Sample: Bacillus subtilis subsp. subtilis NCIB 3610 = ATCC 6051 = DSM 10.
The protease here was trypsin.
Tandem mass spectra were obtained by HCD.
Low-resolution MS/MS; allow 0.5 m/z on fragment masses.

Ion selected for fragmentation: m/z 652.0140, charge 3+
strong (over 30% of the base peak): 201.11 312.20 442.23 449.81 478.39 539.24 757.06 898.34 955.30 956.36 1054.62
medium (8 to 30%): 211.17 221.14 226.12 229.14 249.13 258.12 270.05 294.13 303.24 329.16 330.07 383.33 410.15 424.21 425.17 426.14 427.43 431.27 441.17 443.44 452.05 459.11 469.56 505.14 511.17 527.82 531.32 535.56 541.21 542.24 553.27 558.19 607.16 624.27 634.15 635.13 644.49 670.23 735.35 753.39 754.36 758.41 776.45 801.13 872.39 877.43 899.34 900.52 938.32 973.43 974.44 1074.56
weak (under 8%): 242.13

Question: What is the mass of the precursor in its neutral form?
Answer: (m/z − 1.00728) × 3 = 1953.020 Da.

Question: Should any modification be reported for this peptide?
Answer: Nope.

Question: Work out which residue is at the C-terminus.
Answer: Arginine, R.

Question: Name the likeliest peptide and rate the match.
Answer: SLKLPITFVGPMENHDR (prob. 0.99)

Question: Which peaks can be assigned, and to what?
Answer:
m/z 541.21: y(4)
m/z 670.23: y(5)
m/z 898.34: y(7)
m/z 449.81: y(7)(2+)
m/z 955.30: y(8)
m/z 478.39: y(8)(2+)
m/z 1054.62: y(9)
m/z 527.82: y(9)(2+)
m/z 757.06: y(13)(2+)
m/z 877.43: y(15)(2+)
m/z 201.11: b(2)
m/z 329.16: b(3)
m/z 442.23: b(4)
m/z 539.24: b(5)
m/z 753.39: b(7)
m/z 410.15: y(3)-NH3
m/z 938.32: y(8)-NH3
m/z 424.21: b(4)-H2O
m/z 542.24: y(4) 13C
m/z 754.36: b(7) 13C
m/z 899.34: y(7) 13C
m/z 956.36: y(8) 13C

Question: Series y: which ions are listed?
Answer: y4, y5, y7, y8, y9, y13 and y15.

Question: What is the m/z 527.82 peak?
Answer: The peak at m/z 527.82 is the ion y(9)(2+), which here means the last 9 residues (VGPMENHDR), charge 2+.

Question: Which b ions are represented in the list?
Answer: b2, b3, b4, b5 and b7.

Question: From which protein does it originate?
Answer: Uncharacterized protein YtoQ (ytoQ, O34305), residues 25 to 41.